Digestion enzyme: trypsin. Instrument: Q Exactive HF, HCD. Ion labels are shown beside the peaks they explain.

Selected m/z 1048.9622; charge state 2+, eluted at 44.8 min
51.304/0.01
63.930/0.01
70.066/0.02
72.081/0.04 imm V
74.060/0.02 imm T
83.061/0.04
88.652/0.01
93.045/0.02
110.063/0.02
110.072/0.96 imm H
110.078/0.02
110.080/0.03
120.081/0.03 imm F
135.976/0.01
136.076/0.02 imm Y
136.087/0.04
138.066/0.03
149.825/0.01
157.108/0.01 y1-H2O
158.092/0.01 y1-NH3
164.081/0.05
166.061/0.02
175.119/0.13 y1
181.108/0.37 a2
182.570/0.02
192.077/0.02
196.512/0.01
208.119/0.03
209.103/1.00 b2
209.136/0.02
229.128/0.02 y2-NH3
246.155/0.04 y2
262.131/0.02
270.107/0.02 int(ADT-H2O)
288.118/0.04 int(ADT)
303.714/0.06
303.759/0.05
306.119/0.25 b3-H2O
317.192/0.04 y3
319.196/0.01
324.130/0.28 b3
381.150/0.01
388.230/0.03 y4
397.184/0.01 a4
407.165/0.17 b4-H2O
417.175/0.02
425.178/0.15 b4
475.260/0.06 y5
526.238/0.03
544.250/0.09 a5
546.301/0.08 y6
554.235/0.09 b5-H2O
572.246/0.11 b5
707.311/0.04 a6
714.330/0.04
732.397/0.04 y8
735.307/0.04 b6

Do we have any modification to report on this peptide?
No, none to report.

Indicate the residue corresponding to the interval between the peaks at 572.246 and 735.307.
Observed difference: 163.061. Matching residue: tyrosine (Y). Residue mass: 163.063.

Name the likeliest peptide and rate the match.
HADTFYGDDDVESVASAAAR (99%)

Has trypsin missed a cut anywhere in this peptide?
It has none.